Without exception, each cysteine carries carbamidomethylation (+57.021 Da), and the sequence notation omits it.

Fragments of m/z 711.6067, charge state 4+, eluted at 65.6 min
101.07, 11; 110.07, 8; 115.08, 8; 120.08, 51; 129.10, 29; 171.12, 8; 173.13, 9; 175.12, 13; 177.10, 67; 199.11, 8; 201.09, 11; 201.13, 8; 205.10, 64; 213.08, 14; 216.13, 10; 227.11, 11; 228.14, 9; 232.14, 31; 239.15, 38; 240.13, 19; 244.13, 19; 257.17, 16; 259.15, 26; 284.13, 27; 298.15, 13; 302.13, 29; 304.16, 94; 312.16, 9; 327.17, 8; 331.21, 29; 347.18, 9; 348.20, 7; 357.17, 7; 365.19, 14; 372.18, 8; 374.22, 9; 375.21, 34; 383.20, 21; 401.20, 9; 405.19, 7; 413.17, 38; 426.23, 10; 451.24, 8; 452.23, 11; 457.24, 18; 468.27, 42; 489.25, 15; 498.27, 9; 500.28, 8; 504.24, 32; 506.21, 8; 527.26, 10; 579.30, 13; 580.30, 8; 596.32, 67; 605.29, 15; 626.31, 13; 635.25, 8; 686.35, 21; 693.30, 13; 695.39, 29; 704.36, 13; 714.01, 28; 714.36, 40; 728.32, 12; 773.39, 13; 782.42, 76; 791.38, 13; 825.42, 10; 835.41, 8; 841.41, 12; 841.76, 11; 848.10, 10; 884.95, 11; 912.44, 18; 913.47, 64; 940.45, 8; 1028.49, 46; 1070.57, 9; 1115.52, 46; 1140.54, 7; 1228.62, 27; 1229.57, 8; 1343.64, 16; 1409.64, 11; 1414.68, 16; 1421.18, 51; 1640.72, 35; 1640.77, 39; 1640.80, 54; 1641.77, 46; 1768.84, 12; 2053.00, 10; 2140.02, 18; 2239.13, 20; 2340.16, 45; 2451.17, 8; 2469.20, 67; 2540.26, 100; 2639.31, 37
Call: GFVAETVSGVQKPEADLSDMSVQHVGR - almost certain
Modifications: none
Molecular formula: C121H195N35O42S
Intensity explained: 66%
Bond coverage: 22 of 26
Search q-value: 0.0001
Measured neutral mass: 2842.398 Da
Residues the ladder does not order: G1-F2, G9-Q11, P13-E14
Assigned peaks: y1 (175.12) | y2 (232.14) | y3 (331.21) | y4 (468.27) | y5 (596.32) | y6 (695.39) | y6++ (348.20) | y7 (782.42) | y8 (913.47) | y8++ (457.24) | y9 (1028.49) | y10 (1115.52) | y11 (1228.62) | y12 (1343.64) | y13 (1414.68) | y15 (1640.77) | y16 (1768.84) | y16++ (884.95) | y19 (2053.00) | y20 (2140.02) | y20+++ (714.01) | y21 (2239.13) | y22 (2340.16) | y23 (2469.20) | y24 (2540.26) | y25 (2639.31) | b2 (205.10) | b3 (304.16) | b5 (504.24) | b6 (605.29) | b7 (704.36) | b8 (791.38) | y4-NH3 (451.24) | y5-NH3 (579.30) | y7-NH3++ (383.20) | y17-NH3++ (940.45) | y23-H2O (2451.17) | b7-H2O (686.35) | b8-H2O (773.39) | a2 (177.10) | int(AE) (201.09) | int(VSG) (244.13) | int(AET) (302.13) | int(VQH) (365.19) | int(KPEA) (426.23) | int(SVQH) (452.23) | imm. Q (101.07) | imm. H (110.07) | imm. F (120.08) | y15 M+1 (1641.77)

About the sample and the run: Embryos from imbibed half-grains were extracted in 8 M urea, digested with Lys-C and trypsin, and SDB-XC desalted. Phosphopeptides were enriched by HAMMOC titania tips and analysed by LC-MS/MS on a TripleTOF 5600. Sample details: organism: Hordeum vulgare; strain: Golden Promise; material: embryo; extract: phosphopeptide enrichment (HAMMOC, titania). The peptides result from digestion with trypsin. Instrument for these spectra: TripleTOF 5600.